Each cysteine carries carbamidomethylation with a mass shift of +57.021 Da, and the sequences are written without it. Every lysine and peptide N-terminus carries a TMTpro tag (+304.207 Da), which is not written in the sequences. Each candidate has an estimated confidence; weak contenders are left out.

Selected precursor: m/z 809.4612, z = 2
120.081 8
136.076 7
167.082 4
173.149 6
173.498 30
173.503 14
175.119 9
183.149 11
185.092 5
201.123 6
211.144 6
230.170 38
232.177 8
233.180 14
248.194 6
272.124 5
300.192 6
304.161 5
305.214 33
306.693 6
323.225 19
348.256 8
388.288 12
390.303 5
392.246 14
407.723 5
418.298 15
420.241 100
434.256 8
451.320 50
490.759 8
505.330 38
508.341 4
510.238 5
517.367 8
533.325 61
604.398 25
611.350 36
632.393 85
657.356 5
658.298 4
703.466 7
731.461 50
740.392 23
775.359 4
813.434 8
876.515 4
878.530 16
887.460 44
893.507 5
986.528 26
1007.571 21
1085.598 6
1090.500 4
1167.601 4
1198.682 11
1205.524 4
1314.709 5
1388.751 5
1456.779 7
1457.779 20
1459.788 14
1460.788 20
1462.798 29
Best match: DLVVFECK, high
Mods: only the fixed ones
Precursor error: -0.9 ppm
Intensity explained: 61%
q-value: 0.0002
Protein: RAS guanyl-releasing protein 1 (Rasgrp1, Q9R1K8)
Fragment matches:
120.081 8 immonium F
136.076 7 n/a
167.082 4 n/a
173.149 6 n/a
173.498 30 n/a
173.503 14 n/a
175.119 9 n/a
183.149 11 n/a
185.092 5 n/a
201.123 6 n/a
211.144 6 n/a
230.170 38 n/a
232.177 8 n/a
233.180 14 n/a
248.194 6 n/a
272.124 5 n/a
300.192 6 n/a
304.161 5 n/a
305.214 33 tag ion
306.693 6 n/a
323.225 19 n/a
348.256 8 n/a
388.288 12 n/a
390.303 5 n/a
392.246 14 a1
407.723 5 n/a
418.298 15 n/a
420.241 100 b1
434.256 8 n/a
451.320 50 y1
490.759 8 n/a
505.330 38 a2
508.341 4 n/a
510.238 5 n/a
517.367 8 n/a
533.325 61 b2
604.398 25 a3
611.350 36 y2
632.393 85 b3
657.356 5 n/a
658.298 4 n/a
703.466 7 a4
731.461 50 b4
740.392 23 y3
775.359 4 n/a
813.434 8 n/a
876.515 4 n/a
878.530 16 b5
887.460 44 y4
893.507 5 n/a
986.528 26 y5
1007.571 21 b6
1085.598 6 y6
1090.500 4 n/a
1167.601 4 b7
1198.682 11 y7
1205.524 4 n/a
1314.709 5 n/a
1388.751 5 n/a
1456.779 7 n/a
1457.779 20 n/a
1459.788 14 n/a
1460.788 20 n/a
1462.798 29 n/a

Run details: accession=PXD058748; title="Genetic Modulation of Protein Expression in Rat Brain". Material from Rattus norvegicus was analysed. Proteins were digested with trypsin. Spectra from Orbitrap Fusion, fragmentation method HCD.